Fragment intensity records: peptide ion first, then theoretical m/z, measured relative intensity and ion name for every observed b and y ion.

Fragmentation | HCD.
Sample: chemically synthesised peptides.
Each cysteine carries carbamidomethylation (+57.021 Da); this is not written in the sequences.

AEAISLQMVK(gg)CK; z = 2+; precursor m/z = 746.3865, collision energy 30
147.113	5	y1
201.087	50	b2
272.124	93	b3
307.143	20	y2
385.208	10	b4
454.228	19	y6²⁺
472.240	10	b5
549.281	43	y3
554.286	8	y8²⁺
585.324	3	b6
610.828	6	y9²⁺
646.347	5	y10²⁺
648.350	27	y4
713.383	3	b7
779.390	41	y5
844.423	3	b8
907.449	42	y6
1020.533	31	y7
1107.565	100	y8
1185.630	3	b10
1220.649	11	y9
1291.686	7	y10

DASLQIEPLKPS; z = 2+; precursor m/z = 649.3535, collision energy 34
106.050	4	y1
187.071	27	b2
203.103	100	y2
274.103	49	b3
331.198	30	y3
387.187	12	b4
444.282	1	y4
456.263	1	y8²⁺
515.246	11	b5
541.334	45	y5
628.330	6	b6
670.377	15	y6
757.373	3	b7
783.461	17	y7
854.425	1	b8
911.520	12	y8
1024.604	2	y9
1111.636	2	y10

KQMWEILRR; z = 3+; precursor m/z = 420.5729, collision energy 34
175.119	69	y1
222.656	2	y3²⁺
257.161	3	b2
279.198	31	y4²⁺
331.220	4	y2
343.719	8	y5²⁺
388.201	2	b3
436.759	33	y6²⁺
444.304	5	y3
502.279	91	y7²⁺
557.388	4	y4
566.308	100	y8²⁺
686.431	4	y5
872.510	3	y6

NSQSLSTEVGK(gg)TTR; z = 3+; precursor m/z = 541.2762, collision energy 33
175.119	7	y1
202.082	13	b2
276.167	6	y2
310.180	7	y4²⁺
330.141	5	b3
338.690	9	y5²⁺
377.214	20	y3
388.225	11	y6²⁺
417.173	3	b4
452.746	2	y7²⁺
503.270	7	y8²⁺
530.257	2	b5
546.786	9	y9²⁺
603.328	3	y10²⁺
617.289	1	b6
619.352	16	y4
646.844	4	y11²⁺
676.374	100	y5
710.873	2	y12²⁺
754.389	2	y13²⁺
775.442	49	y6
904.485	21	y7
1005.532	15	y8
1092.564	24	y9
1205.648	4	y10
1292.680	2	y11

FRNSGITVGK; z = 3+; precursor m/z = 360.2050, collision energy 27
147.113	22	y1
202.629	9	y4²⁺
204.134	69	y2
281.640	8	b5²⁺
303.203	25	y3
404.250	68	y4
418.220	9	b3
466.270	5	y9²⁺
505.252	5	b4
517.334	9	y5
562.273	100	b5
574.356	5	y6
675.357	15	b6

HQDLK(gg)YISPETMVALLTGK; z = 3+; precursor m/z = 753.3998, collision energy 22
147.113	4	y1
204.134	5	y2
266.125	8	b2
305.182	11	y3
450.222	13	b6²⁺
494.236	15	b4
506.764	60	b7²⁺
531.350	10	y5
550.280	85	b8²⁺
580.323	100	y11²⁺
602.387	18	y6
623.839	50	y12²⁺
663.328	18	b10²⁺
701.456	18	y7
713.852	15	b11²⁺
779.372	10	b12²⁺
828.906	9	b13²⁺
832.496	11	y8
864.425	7	b14²⁺
899.437	10	b6
933.544	21	y9
977.509	9	b16²⁺
997.037	8	y17²⁺
1012.521	27	b7
1061.067	7	y18²⁺
1062.586	7	y10
1099.553	41	b8
1159.639	81	y11
1246.671	60	y12
1359.755	12	y13

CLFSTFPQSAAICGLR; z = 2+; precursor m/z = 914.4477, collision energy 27
175.119	4	y1
274.122	23	b2
345.224	3	y3
421.190	19	b3
505.255	5	y4
508.222	5	b4
536.782	5	y10²⁺
609.270	4	b5
618.339	4	y5
689.376	5	y6
756.339	4	b6
760.413	3	y7
777.890	2	y14²⁺
847.445	4	y8
975.504	2	y9
1072.557	100	y10
1219.625	23	y11
1320.673	11	y12
1407.705	15	y13
1554.773	9	y14

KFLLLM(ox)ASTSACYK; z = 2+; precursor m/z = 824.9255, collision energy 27
147.113	33	y1
276.171	25	b2
310.176	48	y2
389.255	33	b3
470.207	43	y3
502.339	74	b4
541.244	10	y4
615.423	73	b5
628.276	13	y5
729.324	12	y6
760.878	10	y13²⁺
762.458	15	b6
833.495	15	b7
887.393	93	y8
1034.428	100	y9
1108.607	8	b10
1147.512	76	y10
1179.644	16	b11
1260.596	51	y11
1339.675	11	b12
1373.680	37	y12
1520.749	13	y13

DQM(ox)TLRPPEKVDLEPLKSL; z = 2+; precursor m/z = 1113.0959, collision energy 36
219.134	9	y2
244.093	38	b2
347.229	99	y3
391.128	9	b3
460.313	9	y4
492.176	8	b4
557.366	100	y5
656.340	5	b11²⁺
686.408	7	y6
713.853	11	b12²⁺
761.361	49	b6
770.395	4	b13²⁺
799.492	7	y7
883.443	6	b15²⁺
914.519	8	y8
1004.033	6	b17²⁺
1047.549	12	b18²⁺
1055.583	19	y18²⁺
1084.509	19	b9
1212.604	3	b10
1311.673	5	b11
1426.699	7	b12

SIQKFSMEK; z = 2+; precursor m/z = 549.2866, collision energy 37
147.113	92	y1
201.123	54	b2
276.155	30	y2
329.182	15	b3
385.199	5	y6²⁺
407.196	33	y3
449.229	8	y7²⁺
476.234	9	b8²⁺
494.228	81	y4
505.771	5	y8²⁺
604.345	5	b5
641.296	100	y5
691.377	8	b6
769.391	74	y6
822.418	6	b7
897.450	51	y7
951.460	3	b8